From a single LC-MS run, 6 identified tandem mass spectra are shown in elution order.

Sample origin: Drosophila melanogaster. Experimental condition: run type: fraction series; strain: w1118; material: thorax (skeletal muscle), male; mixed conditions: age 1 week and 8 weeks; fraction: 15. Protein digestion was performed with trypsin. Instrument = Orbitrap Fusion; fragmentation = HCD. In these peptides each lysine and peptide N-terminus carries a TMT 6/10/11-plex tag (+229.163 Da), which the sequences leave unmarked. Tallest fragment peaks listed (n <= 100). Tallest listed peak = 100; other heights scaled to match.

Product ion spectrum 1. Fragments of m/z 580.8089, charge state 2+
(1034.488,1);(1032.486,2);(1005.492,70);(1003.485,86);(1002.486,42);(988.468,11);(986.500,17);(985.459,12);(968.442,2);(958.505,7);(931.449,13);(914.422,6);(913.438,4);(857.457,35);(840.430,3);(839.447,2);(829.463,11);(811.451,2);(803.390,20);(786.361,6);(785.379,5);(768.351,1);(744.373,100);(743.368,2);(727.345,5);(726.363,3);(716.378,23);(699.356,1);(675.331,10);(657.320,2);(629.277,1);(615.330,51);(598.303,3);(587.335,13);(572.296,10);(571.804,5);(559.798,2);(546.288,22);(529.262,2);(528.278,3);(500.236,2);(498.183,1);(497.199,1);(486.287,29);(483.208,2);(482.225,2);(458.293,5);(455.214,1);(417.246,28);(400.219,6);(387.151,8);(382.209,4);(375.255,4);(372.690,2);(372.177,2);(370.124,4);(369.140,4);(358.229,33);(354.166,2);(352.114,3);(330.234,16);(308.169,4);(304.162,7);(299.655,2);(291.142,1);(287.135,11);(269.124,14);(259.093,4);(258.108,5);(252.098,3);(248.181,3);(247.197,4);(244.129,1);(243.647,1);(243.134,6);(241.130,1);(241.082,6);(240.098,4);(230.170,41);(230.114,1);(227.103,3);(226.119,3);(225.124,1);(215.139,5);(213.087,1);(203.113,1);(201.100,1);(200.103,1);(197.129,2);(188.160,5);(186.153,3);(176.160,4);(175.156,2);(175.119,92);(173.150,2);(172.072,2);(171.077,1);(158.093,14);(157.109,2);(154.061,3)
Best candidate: QQEELER
Assignment confidence: confident
Runners-up: nothing close
Calculated mass: 1159.6036 Da; Mass error: -0.3 ppm; Cleavages seen: 6 of 6; Measured neutral mass: 1159.603 Da
Peaks accounted for: 157.11 y1-H2O, 158.09 y1-NH3, 175.12 y1, 215.14 EL-CO internal, 225.12 EL-H2O internal, 230.11 QE-CO internal, 230.17 whole tag, 240.10 QE-H2O internal, 241.08 EE-H2O internal, 243.13 EL internal, 258.11 QE internal, 259.09 EE internal, 287.14 y2-NH3, 304.16 y2, 330.23 a1, 354.17 EEL-H2O internal, 358.23 b1, 369.14 QEE-H2O internal, 372.18 EEL internal, 387.15 QEE internal, 400.22 y3-NH3, 417.25 y3, 458.29 a2, 486.29 b2, 500.24 QEEL internal, 528.28 y4-H2O, 529.26 y4-NH3, 546.29 y4, 571.80 parent-H2O^2, 572.30 parent-NH3^2, 587.34 a3, 598.30 b3-NH3, 615.33 b3, 657.32 y5-H2O, 675.33 y5, 716.38 a4, 726.36 b4-H2O, 727.35 b4-NH3, 744.37 b4, 785.38 y6-H2O, 786.36 y6-NH3, 803.39 y6, 829.46 a5, 839.45 b5-H2O, 840.43 b5-NH3, 857.46 b5, 958.51 a6, 986.50 b6

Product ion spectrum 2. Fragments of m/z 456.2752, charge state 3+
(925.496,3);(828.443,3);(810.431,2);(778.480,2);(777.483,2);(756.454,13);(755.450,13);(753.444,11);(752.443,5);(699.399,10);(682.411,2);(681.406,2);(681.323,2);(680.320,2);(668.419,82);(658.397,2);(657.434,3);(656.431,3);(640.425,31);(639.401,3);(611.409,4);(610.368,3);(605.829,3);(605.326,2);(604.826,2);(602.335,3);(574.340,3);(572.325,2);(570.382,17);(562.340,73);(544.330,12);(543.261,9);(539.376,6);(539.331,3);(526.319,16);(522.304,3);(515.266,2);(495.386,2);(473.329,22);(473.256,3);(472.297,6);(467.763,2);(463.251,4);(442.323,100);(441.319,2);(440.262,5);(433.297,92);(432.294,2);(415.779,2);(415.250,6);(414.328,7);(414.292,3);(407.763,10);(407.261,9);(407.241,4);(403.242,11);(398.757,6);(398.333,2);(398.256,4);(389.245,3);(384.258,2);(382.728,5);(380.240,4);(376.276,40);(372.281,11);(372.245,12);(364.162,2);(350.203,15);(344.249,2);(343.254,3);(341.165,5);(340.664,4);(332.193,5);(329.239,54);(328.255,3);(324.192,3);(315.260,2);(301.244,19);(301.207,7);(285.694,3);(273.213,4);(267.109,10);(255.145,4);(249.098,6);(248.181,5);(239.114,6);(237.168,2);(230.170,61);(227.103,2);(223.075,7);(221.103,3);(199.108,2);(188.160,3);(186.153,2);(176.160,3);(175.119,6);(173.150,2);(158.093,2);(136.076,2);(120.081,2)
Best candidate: VLPEHEGK
Assignment confidence: confident
Runners-up: nothing close
Calculated mass: 1365.8022 Da; Mass error: +1.2 ppm; Cleavages seen: 7 of 7; Measured neutral mass: 1365.804 Da
Peaks accounted for: 199.11 PE-CO internal, 227.10 PE internal, 230.17 whole tag, 239.11 EH-CO internal, 249.10 EH-H2O internal, 267.11 EH internal, 301.24 a1, 329.24 b1, 350.20 y4^2, 364.16 PEH internal, 376.28 y1, 403.24 b5^2, 414.33 a2, 433.30 y2, 442.32 b2, 463.25 y6^2, 467.76 b6^2, 539.38 b3, 544.33 y3-H2O, 562.34 y3, 640.43 a4, 668.42 b4, 699.40 y4, 810.43 y5-H2O, 828.44 y5, 925.50 y6

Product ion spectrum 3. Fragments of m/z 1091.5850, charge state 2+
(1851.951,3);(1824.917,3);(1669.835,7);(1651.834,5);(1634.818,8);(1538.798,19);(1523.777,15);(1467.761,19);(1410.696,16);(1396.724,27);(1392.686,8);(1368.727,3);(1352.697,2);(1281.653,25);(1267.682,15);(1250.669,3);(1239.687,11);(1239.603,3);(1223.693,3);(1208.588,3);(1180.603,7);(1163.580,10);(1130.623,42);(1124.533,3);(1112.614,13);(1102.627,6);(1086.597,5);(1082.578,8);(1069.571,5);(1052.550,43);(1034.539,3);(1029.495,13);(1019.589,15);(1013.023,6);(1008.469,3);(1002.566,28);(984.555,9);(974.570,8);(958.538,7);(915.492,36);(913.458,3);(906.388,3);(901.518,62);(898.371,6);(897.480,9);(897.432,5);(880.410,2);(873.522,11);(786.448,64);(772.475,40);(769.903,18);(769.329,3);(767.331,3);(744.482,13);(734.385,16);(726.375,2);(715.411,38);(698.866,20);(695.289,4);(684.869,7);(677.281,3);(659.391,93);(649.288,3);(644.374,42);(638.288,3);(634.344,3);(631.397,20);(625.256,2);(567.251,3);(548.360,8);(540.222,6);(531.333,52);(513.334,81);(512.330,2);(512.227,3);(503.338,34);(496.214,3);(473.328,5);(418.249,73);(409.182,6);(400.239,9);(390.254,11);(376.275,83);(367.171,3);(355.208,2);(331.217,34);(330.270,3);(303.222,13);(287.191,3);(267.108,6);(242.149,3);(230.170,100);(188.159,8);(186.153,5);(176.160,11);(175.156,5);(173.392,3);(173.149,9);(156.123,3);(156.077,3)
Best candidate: TSIQLETQHEAAMHK
Assignment confidence: confident
Runners-up: nothing close
Calculated mass: 2181.1618 Da; Mass error: -2.9 ppm; Cleavages seen: 14 of 14; Measured neutral mass: 2181.155 Da
Peaks accounted for: 230.17 whole tag, 242.15 IQ internal, 267.11 HE internal, 303.22 a1, 331.22 b1, 367.17 TQH internal, 376.28 y1, 390.25 a2, 400.24 b2-H2O, 409.18 HEAA internal, 418.25 b2, 496.21 ETQH internal, 503.34 a3, 513.33 y2, 531.33 b3, 631.40 a4, 634.34 b9^2, 644.37 y3, 659.39 b4, 698.87 b10^2, 715.41 y4, 734.39 b11^2, 744.48 a5, 769.90 b12^2, 772.48 b5, 786.45 y5, 873.52 a6, 897.48 y6-H2O, 901.52 b6, 915.49 y6, 974.57 a7, 984.56 b7-H2O, 1002.57 b7, 1034.54 y7-H2O, 1052.55 y7, 1082.58 parent-H2O^2, 1102.63 a8, 1112.61 b8-H2O, 1130.62 b8, 1163.58 y8-NH3, 1180.60 y8, 1239.69 a9, 1267.68 b9, 1281.65 y9, 1368.73 a10, 1392.69 y10-H2O, 1396.72 b10, 1410.70 y10, 1467.76 b11, 1523.78 y11, 1538.80 b12, 1634.82 y12-NH3, 1651.83 y12, 1669.84 b13, 1851.95 y14

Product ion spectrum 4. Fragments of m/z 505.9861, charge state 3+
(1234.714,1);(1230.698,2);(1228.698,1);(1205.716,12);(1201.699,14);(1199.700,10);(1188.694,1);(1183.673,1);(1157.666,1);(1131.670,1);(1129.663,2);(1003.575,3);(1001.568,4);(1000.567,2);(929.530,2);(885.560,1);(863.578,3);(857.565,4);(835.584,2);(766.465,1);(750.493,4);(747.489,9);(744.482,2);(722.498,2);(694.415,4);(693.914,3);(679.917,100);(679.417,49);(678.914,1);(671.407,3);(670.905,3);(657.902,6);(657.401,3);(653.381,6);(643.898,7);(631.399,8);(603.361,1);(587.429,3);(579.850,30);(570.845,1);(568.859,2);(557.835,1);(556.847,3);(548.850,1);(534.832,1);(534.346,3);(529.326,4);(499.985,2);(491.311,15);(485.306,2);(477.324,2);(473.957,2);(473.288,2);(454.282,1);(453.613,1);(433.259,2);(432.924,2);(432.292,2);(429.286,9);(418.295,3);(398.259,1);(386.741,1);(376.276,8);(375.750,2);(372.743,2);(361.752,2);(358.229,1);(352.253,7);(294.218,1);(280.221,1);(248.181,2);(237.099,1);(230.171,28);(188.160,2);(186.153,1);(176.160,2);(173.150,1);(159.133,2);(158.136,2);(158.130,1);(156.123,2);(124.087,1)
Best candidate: WRSLLGPTK
Assignment confidence: probable
Runners-up: nothing close
Calculated mass: 1514.9339 Da; Mass error: +1.7 ppm; Cleavages seen: 5 of 8; Measured neutral mass: 1514.936 Da
Peaks accounted for: 230.17 whole tag, 372.74 y5^2, 376.28 y1, 386.74 b4^2, 429.29 y6^2, 477.32 y2, 499.99 parent-H2O^3, 570.85 b8^2, 631.40 y4, 744.48 y5, 857.57 y6, 885.56 b5

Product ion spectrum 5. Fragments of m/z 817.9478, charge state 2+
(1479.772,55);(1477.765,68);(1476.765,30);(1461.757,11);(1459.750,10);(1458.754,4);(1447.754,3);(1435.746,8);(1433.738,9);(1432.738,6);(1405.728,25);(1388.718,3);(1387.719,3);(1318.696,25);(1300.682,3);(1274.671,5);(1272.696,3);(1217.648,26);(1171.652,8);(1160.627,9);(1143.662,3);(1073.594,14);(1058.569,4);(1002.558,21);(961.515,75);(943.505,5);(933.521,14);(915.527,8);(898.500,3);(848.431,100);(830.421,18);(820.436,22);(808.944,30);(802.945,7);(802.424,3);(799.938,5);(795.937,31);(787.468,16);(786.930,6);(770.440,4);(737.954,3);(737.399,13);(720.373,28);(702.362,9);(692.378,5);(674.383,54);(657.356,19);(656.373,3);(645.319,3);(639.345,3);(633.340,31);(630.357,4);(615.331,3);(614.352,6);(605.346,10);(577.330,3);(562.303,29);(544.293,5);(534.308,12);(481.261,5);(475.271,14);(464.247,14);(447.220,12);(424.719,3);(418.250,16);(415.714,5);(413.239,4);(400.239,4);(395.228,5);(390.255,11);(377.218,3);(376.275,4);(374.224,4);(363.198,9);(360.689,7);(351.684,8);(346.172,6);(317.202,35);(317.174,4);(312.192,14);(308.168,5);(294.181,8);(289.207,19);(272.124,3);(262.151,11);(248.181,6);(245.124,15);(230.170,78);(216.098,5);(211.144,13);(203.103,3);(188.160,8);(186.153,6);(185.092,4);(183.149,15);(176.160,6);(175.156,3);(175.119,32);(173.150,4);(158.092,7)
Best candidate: STGSASQLPITTSR
Assignment confidence: confident
Runners-up: nothing close
Calculated mass: 1633.8838 Da; Mass error: -1.7 ppm; Cleavages seen: 13 of 13; Measured neutral mass: 1633.881 Da
Peaks accounted for: 158.09 y1-NH3, 175.12 y1, 183.15 LP-CO internal, 185.09 TT-H2O internal, 203.10 TT internal, 211.14 LP internal, 216.10 SQ internal, 230.17 whole tag, 245.12 y2-NH3, 262.15 y2, 289.21 a1, 294.18 PIT-H2O internal, 312.19 PIT internal, 317.20 b1, 346.17 y3-NH3, 363.20 y3, 390.26 a2, 400.24 b2-H2O, 413.24 PITT internal, 418.25 b2, 447.22 y4-NH3, 464.25 y4, 475.27 b3, 534.31 a4, 544.29 b4-H2O, 562.30 b4, 577.33 y5, 605.35 a5, 615.33 b5-H2O, 633.34 b5, 656.37 y6-H2O, 657.36 y6-NH3, 674.38 y6, 692.38 a6, 702.36 b6-H2O, 720.37 b6, 770.44 y7-NH3, 787.47 y7, 808.94 parent-H2O^2, 820.44 a7, 830.42 b7-H2O, 848.43 b7, 898.50 y8-NH3, 915.53 y8, 933.52 a8, 943.51 b8-H2O, 961.52 b8, 1002.56 y9, 1058.57 b9, 1073.59 y10, 1143.66 a10, 1160.63 y11, 1171.65 b10, 1217.65 y12, 1272.70 b11, 1300.68 y13-H2O, 1318.70 y13

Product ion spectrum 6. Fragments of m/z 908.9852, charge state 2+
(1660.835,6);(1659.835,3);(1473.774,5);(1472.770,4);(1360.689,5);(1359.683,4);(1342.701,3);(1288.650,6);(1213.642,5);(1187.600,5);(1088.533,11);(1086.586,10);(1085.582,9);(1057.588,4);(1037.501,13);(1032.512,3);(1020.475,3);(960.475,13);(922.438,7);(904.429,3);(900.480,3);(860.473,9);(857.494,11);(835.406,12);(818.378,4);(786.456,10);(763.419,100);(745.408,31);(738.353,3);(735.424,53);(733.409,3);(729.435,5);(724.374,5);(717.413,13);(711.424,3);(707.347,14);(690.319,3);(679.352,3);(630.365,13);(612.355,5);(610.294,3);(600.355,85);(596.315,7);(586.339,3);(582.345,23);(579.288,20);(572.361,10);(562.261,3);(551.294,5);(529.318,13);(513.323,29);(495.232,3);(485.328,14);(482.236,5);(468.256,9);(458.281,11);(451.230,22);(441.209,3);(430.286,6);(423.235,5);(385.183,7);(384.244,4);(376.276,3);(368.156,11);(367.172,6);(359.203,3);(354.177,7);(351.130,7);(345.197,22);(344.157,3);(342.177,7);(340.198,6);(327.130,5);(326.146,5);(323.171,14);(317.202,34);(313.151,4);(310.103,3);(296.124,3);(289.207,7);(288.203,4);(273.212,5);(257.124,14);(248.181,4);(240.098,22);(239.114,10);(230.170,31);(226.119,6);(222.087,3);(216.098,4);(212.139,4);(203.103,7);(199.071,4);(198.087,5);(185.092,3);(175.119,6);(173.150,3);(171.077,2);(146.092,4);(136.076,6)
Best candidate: DLATVGAPSASTSAPSR
Assignment confidence: confident
Runners-up: nothing close
Calculated mass: 1815.9529 Da; Mass error: +1.6 ppm; Cleavages seen: 9 of 16; Measured neutral mass: 1815.956 Da
Peaks accounted for: 175.12 y1, 230.17 whole tag, 317.20 a1, 342.18 y3-NH3, 345.20 b1, 359.20 y3, 430.29 a2, 458.28 b2, 529.32 b3, 612.36 b4-H2O, 630.37 b4, 711.42 b5-H2O, 729.44 b5, 786.46 b6, 857.49 b7, 960.48 y10, 1088.53 y12, 1187.60 y13, 1288.65 y14, 1359.68 y15, 1360.69 y15+i, 1472.77 y16, 1473.77 y16+i